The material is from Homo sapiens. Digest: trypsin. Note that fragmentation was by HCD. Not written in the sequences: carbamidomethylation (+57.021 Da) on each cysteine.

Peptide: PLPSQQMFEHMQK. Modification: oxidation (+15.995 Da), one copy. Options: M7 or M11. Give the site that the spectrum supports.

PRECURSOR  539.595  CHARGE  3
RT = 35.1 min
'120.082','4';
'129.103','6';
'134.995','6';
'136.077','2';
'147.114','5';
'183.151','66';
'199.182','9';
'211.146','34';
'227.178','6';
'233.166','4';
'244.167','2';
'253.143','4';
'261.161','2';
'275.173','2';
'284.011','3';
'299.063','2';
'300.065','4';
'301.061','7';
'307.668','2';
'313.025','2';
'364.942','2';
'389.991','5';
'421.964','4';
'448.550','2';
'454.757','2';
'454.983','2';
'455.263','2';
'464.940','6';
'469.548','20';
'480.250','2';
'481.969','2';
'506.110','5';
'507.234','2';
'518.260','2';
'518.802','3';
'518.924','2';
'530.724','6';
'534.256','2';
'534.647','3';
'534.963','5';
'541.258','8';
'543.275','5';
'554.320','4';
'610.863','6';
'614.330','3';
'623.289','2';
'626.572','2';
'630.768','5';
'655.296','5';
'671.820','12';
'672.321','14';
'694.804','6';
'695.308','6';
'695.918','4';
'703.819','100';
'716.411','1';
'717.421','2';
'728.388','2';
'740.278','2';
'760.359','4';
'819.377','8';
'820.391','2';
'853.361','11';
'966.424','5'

Looking at y4 at 543.275 and y5 at 672.321, the match is with M7, not with M11. Localized to M7: PLPSQQM[Oxidation]FEHMQK.

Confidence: 0.99
Ions assigned: 147.11 [y1], 275.17 [y2], 543.28 [y4], 672.32 [y5], 966.42 [y7], 655.30 [y10 2+], 703.82 [y11 2+], 469.55 [y11 3+], 760.36 [y12 2+], 211.15 [b2], 129.10 [y1-H2O], 623.29 [y10-CH4SO 2+], 671.82 [y11-CH4SO 2+], 695.31 [y11-NH3 2+], 183.15 [a2], 518.26 [parent-CH4SO 3+], 120.08 [imm. F]